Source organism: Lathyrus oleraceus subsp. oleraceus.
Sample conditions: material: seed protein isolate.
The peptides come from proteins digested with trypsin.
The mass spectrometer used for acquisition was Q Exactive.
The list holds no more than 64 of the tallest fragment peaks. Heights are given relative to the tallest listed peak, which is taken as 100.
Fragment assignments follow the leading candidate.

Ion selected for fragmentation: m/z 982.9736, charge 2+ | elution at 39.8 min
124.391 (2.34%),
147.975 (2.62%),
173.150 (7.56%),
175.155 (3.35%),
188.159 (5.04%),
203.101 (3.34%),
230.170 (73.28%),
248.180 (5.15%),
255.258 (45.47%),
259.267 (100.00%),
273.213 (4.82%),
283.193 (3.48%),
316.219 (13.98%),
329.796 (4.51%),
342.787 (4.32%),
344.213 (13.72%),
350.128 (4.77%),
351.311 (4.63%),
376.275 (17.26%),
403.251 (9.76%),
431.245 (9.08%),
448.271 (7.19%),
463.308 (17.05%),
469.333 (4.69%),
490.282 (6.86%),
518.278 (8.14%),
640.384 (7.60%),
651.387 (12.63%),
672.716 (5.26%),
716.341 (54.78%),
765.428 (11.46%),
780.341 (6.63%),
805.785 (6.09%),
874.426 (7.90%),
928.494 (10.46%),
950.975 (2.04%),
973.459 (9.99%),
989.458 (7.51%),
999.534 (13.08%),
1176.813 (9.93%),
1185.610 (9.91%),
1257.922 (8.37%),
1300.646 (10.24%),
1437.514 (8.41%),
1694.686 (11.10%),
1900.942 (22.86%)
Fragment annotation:
- 376.275: y1 +K[TMT6plex]
- 463.308: y2 +S
- 651.387: y4 +ST
- 765.428: y5 +N
- 928.494: y6 +Y
- 999.534: y7 +A
- 1185.610: y8 +W
- 1300.646: y9 +D
- 344.213: b1 +[TMT6plex]-N
- 431.245: b2 +S
- 518.278: b3 +S
- 780.341: b5 +M[Oxidation]D
- 716.341: b5-CH4SO
- 973.459: b7-CH4SO
- 316.219: a1
- 403.251: a2
- 490.282: a3
- 950.975: precursor-CH4SO++
- 230.170: whole tag
Top candidate: [TMT6plex]-NSSM[Oxidation]DWAYNSTSK[TMT6plex] (high, 99%)
Elemental formula: C78[13C]8H131N19[15N]2O29S
Calculated monoisotopic mass: 1963.9351 Da
Error: -1.3 ppm
Matched intensity: 50%
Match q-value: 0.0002
Measured neutral mass: 1963.933 Da